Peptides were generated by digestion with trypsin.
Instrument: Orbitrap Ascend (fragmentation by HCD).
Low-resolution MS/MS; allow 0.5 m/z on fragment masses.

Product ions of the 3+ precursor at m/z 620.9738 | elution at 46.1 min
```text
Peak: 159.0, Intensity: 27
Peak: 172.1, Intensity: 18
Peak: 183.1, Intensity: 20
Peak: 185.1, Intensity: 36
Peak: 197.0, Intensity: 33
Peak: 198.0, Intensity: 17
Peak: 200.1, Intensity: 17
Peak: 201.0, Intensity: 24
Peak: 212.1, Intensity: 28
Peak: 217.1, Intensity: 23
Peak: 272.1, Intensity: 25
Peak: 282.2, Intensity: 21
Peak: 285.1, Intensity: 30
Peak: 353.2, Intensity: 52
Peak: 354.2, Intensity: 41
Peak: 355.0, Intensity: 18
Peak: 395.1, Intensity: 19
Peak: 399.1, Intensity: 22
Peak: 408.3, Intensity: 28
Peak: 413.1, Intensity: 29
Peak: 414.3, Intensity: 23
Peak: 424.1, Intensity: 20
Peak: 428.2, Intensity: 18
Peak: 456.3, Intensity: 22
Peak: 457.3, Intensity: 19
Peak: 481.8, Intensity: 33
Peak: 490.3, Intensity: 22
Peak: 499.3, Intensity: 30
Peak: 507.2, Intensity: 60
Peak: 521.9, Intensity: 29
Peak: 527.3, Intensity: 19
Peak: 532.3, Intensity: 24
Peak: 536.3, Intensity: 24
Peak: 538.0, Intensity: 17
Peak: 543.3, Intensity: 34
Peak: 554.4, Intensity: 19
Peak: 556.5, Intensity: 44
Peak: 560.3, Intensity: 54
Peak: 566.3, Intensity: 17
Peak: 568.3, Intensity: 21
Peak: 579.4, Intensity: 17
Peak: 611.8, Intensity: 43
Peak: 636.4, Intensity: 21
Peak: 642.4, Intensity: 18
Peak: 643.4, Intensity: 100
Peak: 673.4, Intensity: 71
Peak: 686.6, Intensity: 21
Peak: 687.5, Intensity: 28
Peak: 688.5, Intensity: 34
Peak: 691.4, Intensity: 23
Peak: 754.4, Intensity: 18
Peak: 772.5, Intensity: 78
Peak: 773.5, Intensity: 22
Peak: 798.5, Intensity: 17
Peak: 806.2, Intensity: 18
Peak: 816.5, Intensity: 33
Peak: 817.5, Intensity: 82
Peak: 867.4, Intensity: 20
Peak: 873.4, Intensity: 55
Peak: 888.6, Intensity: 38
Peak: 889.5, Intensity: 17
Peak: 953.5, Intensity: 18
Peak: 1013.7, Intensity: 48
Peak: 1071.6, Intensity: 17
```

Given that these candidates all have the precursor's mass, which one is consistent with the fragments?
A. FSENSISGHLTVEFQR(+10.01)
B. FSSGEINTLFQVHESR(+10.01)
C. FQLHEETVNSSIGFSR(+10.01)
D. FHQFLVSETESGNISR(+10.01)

Option D, FHQFLVSETESGNISR(+10.01). Match counts for b and y ions: 5 for A, 5 for B, 3 for C and 11 for D.

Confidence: near certain
What each peak is: 185.1 = y1 +R(+10.01), 272.1 = y2 +S, 499.3 = y4 +NI, 556.5 = y5 +G, 643.4 = y6 +S, 873.4 = y8 +TE, 285.1 = b2 +FH, 413.1 = b3 +Q, 560.3 = b4 +F, 673.4 = b5 +L, 642.4 = y12-H2O 2+, 395.1 = b3-H2O, 543.3 = b4-NH3, 536.3 = b9-H2O 2+ or y10-H2O 2+, 754.4 = b6-H2O or y7-H2O, 772.5 = b6 or y7